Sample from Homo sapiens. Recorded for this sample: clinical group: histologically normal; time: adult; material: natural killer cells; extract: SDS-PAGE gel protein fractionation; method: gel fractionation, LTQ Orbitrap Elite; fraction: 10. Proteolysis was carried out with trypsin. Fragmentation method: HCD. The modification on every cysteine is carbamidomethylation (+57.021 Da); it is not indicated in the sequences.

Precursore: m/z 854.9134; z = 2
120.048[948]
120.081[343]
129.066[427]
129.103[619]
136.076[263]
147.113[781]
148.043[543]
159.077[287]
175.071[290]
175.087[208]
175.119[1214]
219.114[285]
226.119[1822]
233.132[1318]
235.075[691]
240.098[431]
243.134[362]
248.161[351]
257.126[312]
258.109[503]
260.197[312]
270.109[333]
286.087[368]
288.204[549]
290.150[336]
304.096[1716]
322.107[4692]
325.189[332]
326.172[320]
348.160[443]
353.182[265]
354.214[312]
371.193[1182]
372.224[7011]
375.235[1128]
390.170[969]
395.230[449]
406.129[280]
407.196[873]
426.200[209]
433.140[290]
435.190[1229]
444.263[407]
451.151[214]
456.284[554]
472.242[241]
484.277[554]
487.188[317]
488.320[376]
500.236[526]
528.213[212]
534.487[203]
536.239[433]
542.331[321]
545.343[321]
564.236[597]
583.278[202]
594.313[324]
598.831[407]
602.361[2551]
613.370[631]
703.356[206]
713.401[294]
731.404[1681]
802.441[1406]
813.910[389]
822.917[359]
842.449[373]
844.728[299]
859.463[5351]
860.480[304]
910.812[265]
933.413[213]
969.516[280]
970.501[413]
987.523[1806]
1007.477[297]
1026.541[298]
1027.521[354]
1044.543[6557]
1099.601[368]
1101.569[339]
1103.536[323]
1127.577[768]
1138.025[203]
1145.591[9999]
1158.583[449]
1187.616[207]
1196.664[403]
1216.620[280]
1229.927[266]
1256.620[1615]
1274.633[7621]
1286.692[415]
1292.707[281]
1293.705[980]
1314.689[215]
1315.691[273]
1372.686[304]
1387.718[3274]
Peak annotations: 175.119 is y(1) +R | 288.204 is y(2) +L | 375.235 is y(3) +S | 488.320 is y(4) +L | 545.343 is y(5) +G | 602.361 is y(6) +G | 731.404 is y(7) +E | 802.441 is y(8) +A | 859.463 is y(9) +G | 987.523 is y(10) +Q | 1044.543 is y(11) +G | 1145.591 is y(12) +T | 1274.633 is y(13) +E | 1387.718 is y(14) +I | 175.071 is b(2) +SS | 322.107 is b(3) +M[Oxidation] | 435.190 is b(4) +I | 564.236 is b(5) +E | 713.401 is y(7)-H2O | 969.516 is y(10)-H2O | 970.501 is y(10)-NH3 | 1026.541 is y(11)-H2O | 1027.521 is y(11)-NH3 | 1127.577 is y(12)-H2O | 1256.620 is y(13)-H2O | 258.109 is b(3)-CH4SO | 304.096 is b(3)-H2O | 371.193 is b(4)-CH4SO | 500.236 is b(5)-CH4SO | 407.196 is a(4) | 536.239 is a(5) | 822.917 is prec-CH4SO++ | 129.066 is int. GA | 159.077 is int. TG | 235.075 is int. SM[Oxidation] | 243.134 is int. IE | 257.126 is int. QGA | 348.160 is int. SM[Oxidation]I | 390.170 is int. M[Oxidation]IE
Shortlist:
1) SSM[Oxidation]IETGQGAEGGLSLR - 99%
Calculated mass: 1707.8098 Da; Share of listed intensity explained: 67%; Backbone bonds with an ion: 15 of 16; Precursor neutral mass: 1707.812 Da; Residues whose order the peaks leave open: none